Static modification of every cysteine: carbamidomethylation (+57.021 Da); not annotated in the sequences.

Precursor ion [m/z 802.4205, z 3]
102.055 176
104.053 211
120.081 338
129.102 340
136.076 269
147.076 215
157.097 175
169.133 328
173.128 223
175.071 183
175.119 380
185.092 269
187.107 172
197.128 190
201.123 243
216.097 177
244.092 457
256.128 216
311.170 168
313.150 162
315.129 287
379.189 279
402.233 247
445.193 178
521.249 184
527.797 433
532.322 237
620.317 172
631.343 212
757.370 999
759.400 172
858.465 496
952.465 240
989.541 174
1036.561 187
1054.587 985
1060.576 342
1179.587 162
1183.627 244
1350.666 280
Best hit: SSSAPNVHINTIEPVNIDDLIR at M+1 (prob. 90%)
Elemental formula: C103H170N30O36; Monoisotopic mass: 2403.2394 Da; Matched intensity: 43%; Bond coverage: 7 of 21; Organism: Homo sapiens; Residues the ladder does not order: S3-A4, P5-I12, P14-V15, N16-I17, D18-I21
Ions assigned:
* 102.055 = imm. E
* 147.076 = a2
* 175.071 = b2
* 175.119 = y1
* 244.092 = b3-H2O
* 256.128 = internal-SAP
* 311.170 = internal-PNV
* 315.129 = b4-H2O
* 527.797 = y9++
* 631.343 = y5
* 858.465 = y7
* 1036.561 = y18++
* 1054.587 = y9
* 1183.627 = y10
* 1350.666 = b13

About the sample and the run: The analysed material came from Homo sapiens. Proteolysis was carried out with trypsin. The experiment used HCD for fragmentation.